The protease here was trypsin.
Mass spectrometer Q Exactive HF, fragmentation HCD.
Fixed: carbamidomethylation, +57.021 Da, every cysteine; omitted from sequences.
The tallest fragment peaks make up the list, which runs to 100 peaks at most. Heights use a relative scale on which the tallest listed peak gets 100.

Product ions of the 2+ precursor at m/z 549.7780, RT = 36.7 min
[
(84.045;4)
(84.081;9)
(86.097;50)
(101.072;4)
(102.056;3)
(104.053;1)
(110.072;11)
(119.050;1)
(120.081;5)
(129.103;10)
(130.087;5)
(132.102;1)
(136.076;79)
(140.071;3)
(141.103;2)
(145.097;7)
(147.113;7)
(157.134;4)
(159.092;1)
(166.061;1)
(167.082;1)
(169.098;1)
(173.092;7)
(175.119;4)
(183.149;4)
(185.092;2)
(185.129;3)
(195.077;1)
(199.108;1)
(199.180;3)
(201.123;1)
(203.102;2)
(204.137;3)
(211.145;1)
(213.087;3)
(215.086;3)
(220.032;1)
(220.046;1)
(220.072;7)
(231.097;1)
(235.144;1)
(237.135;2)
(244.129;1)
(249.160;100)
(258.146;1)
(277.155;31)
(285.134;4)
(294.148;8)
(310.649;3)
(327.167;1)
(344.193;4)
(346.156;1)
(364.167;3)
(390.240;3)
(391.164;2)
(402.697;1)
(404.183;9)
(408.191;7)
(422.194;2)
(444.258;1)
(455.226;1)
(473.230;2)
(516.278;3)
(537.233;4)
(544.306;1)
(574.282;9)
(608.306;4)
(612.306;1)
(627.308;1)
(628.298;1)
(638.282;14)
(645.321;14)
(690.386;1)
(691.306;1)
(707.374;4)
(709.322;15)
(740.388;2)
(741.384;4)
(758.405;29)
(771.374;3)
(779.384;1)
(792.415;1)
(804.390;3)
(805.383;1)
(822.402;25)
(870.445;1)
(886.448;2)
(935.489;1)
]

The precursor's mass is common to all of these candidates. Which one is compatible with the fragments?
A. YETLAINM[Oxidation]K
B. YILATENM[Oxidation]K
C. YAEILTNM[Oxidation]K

(B)
In terms of matched b and y ions, the counts are 4 for A, 10 for B and 4 for C.

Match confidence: near certain
Fragment assignments: 84.045 -> immonium E-H2O; 84.081 -> immonium K-NH3; 86.097 -> immonium L/I; 102.056 -> immonium E; 104.053 -> immonium M; 129.103 -> y(1)-H2O; 130.087 -> y(1)-NH3; 136.076 -> immonium Y; 145.097 -> int. AT-CO; 147.113 -> y(1); 157.134 -> int. LA-CO; 173.092 -> int. AT; 185.129 -> int. LA; 203.102 -> int. TE-CO; 213.087 -> int. TE-H2O; 231.097 -> int. TE; 249.160 -> a(2); 277.155 -> b(2); 294.148 -> y(2); 344.193 -> y(3)-CH4SO; 346.156 -> y(6)-H2O++; 390.240 -> b(3); 391.164 -> y(3)-NH3; 402.697 -> y(7)-H2O++; 408.191 -> y(3); 537.233 -> y(4); 574.282 -> y(5)-CH4SO; 638.282 -> y(5); 645.321 -> y(6)-CH4SO; 691.306 -> y(6)-H2O; 709.322 -> y(6); 758.405 -> y(7)-CH4SO; 804.390 -> y(7)-H2O; 805.383 -> y(7)-NH3; 822.402 -> y(7); 935.489 -> y(8)